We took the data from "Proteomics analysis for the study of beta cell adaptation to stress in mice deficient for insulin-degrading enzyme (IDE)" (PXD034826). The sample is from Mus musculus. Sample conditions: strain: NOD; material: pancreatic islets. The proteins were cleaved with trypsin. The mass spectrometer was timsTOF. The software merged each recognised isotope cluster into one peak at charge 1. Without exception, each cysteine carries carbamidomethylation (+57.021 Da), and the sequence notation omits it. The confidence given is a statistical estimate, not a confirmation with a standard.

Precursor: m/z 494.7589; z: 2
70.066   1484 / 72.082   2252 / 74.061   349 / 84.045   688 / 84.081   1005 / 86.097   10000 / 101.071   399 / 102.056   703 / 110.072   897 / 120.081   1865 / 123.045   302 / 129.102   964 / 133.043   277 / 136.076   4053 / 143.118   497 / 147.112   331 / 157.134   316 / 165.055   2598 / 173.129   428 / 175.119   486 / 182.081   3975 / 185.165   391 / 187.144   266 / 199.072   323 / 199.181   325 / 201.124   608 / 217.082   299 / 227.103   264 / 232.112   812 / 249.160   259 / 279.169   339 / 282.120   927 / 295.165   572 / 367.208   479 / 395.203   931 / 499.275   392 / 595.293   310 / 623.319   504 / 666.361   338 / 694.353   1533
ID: HLDTVQLY 70%
Fragment assignments: 86.097 = imm(L/I); 136.076 = imm(Y); 182.081 = y1; 72.082 = imm(V); 694.353 = b6; 110.072 = imm(H); 84.045 = imm(Q-NH3); 201.124 = int TV; 295.165 = y2; 173.129 = int TV-CO; 101.071 = imm(Q); 74.061 = imm(T); 666.361 = a6; 199.072 = int DT-H2O; 217.082 = int DT